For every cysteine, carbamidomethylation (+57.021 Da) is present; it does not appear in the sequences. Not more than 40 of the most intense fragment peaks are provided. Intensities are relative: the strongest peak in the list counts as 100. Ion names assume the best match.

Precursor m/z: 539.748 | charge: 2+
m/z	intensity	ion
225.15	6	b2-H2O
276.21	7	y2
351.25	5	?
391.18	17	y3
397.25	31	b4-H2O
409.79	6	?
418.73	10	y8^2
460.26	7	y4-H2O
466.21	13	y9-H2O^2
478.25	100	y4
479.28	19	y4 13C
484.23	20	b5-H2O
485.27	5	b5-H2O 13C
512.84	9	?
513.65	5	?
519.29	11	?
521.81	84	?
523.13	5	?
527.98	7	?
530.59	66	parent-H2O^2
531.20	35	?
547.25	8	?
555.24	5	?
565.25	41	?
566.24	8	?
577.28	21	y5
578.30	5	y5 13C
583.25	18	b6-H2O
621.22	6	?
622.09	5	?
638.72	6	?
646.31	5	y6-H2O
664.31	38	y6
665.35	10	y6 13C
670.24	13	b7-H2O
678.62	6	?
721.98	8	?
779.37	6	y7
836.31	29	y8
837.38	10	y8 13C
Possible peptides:
1) ELGDSVSDEK [secure]
Modifications: none
Formula: C43H71N11O21
Theoretical neutral mass: 1077.4826 Da
Share of listed intensity explained: 64%
Backbone bonds with an ion: 7 of 9
Order not fixed by the main ion series: E1-L2, E9-K10

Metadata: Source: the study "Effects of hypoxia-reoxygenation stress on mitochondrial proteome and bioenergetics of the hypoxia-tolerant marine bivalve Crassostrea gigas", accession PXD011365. Sample from Magallana gigas. Conditions of this sample: material: gill mitochondria; extract: phosphoprotein-enriched mitochondrial proteins. Proteins were digested with trypsin. Fragment m/z values are accurate only to about 0.5.